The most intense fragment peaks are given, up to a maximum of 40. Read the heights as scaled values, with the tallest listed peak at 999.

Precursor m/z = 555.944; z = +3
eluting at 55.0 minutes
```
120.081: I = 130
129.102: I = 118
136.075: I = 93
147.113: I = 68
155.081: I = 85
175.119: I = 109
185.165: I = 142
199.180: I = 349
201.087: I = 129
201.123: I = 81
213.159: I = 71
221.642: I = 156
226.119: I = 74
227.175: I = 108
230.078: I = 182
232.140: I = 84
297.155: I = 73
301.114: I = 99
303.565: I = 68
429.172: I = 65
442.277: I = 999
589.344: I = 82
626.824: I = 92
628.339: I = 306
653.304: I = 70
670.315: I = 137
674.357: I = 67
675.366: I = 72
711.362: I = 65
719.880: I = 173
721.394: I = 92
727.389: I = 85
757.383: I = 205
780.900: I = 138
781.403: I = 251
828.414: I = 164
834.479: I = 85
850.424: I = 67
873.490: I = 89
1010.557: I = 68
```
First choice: DGGAQLAGPAAEADPLGR
Confidence in the match: 99%
Lower-ranked matches: -
Mods: none | Share of listed intensity explained: 52% | Bond coverage: 10 of 17 | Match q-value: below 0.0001 | Taxon: Bos taurus | Neutral mass: 1664.810 Da | Stretches of unproven order: D1-G3, L6-G8, P9-A10, A13-D14, P15-L16
Interpreted peaks:
155.081,int GP
175.119,y1
201.087,int AE
221.642,y4²⁺
226.119,int AGP
230.078,b3
232.140,y2
297.155,int AGPA
301.114,b4
429.172,b5
442.277,y4
628.339,y6
670.315,b8
674.357,y14-H2O²⁺
757.383,y7
828.414,y8

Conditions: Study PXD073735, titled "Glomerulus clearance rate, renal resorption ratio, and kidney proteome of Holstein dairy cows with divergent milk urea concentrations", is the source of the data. Origin (species): Bos taurus. Conditions of this sample: strain: German Holstein; material: kidney cortex and medulla; medium: total mixed ration, 15% crude protein. The proteins underwent trypsin digestion. The peptides were measured on Q Exactive HF.